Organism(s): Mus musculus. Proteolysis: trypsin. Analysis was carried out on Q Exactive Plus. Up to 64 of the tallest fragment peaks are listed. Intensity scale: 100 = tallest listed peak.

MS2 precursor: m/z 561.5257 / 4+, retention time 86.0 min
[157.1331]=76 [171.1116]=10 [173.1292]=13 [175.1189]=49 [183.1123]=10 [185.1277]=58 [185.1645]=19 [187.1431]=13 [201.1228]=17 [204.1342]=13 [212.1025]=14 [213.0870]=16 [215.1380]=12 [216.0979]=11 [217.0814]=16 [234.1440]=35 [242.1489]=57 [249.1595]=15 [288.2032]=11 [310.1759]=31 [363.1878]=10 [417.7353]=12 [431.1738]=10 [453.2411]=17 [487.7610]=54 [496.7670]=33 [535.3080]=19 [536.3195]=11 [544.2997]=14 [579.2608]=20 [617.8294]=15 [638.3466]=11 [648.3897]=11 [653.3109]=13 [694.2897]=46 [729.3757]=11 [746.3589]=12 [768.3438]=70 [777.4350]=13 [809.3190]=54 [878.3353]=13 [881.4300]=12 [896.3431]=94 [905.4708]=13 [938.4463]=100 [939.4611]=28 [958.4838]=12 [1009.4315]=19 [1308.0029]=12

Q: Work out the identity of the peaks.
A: y2+ +SK (234.1440), y3+ +E (363.1878), y5+ +DT (579.2608), y6+ +D (694.2897), y7+ +D (809.3190), y8+ +S (896.3431), y9+ +L (1009.4315), b4+ (535.3080), b5+ +I (648.3897), b6+ +E (777.4350), b7++ +G (417.7353), b9++ +AS (496.7670), b11++ +LE (617.8294), y8-H2O+ (878.3353), b9-H2O++ (487.7610), b10-H2O++ (544.2997), b16-H2O++ (881.4300), int(GAS) (216.0979), int(LSDD) (431.1738)

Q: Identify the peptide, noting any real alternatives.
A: RQLHIEGASLELSDDDTESK (confidence 99%)

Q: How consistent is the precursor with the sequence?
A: Calc. m/z 561.5251, error +1.1 ppm.

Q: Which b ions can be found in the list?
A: b4, b5, b6, b7, b9 and b11.

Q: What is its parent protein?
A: Myosin-10 (Myh10, Q61879), residues 1944 to 1963.